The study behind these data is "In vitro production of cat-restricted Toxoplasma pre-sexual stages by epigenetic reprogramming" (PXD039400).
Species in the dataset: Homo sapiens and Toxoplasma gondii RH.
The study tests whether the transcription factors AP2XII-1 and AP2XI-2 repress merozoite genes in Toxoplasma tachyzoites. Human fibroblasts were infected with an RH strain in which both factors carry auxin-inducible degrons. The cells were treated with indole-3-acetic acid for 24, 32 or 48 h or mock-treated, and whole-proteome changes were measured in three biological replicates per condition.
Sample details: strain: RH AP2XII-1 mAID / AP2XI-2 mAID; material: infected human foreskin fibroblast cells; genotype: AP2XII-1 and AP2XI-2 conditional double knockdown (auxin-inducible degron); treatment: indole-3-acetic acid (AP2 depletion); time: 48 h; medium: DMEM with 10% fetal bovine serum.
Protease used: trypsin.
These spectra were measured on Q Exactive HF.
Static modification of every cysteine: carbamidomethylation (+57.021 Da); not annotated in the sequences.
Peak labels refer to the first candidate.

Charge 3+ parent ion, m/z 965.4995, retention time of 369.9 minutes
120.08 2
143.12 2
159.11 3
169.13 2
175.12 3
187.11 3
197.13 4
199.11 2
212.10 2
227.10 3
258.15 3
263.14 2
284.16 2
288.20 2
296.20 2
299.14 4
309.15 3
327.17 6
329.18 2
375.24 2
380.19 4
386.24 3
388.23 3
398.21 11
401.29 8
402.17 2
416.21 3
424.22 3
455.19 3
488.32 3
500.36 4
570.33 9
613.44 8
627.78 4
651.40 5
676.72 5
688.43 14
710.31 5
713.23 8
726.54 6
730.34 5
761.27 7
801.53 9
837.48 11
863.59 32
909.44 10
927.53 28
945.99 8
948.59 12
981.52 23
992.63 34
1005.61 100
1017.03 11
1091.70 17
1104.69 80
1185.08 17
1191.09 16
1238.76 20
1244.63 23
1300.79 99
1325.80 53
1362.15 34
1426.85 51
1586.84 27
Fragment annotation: 175.12 -> y1, 288.20 -> y2, 401.29 -> y3, 500.36 -> y4, 613.44 -> y5, 726.54 -> y6, 863.59 -> y7, 992.63 -> y8, 1091.70 -> y9, 1238.76 -> y10, 1325.80 -> y11, 1426.85 -> y12, 187.11 -> b2, 258.15 -> b3, 416.21 -> b5, 327.17 -> b4-H2O, 398.21 -> b5-H2O, 159.11 -> a2, 329.18 -> internal VASA, 380.19 -> internal EHL, 120.08 -> immonium F
Suggested sequence: SVASAVSSSSAASDTCTSFVEHLLVLLR
P(correct): 90%
Modifications: only the fixed ones
Formula: C123H204N34O44S
Mass error: +9.5 ppm
Explained intensity: 31%
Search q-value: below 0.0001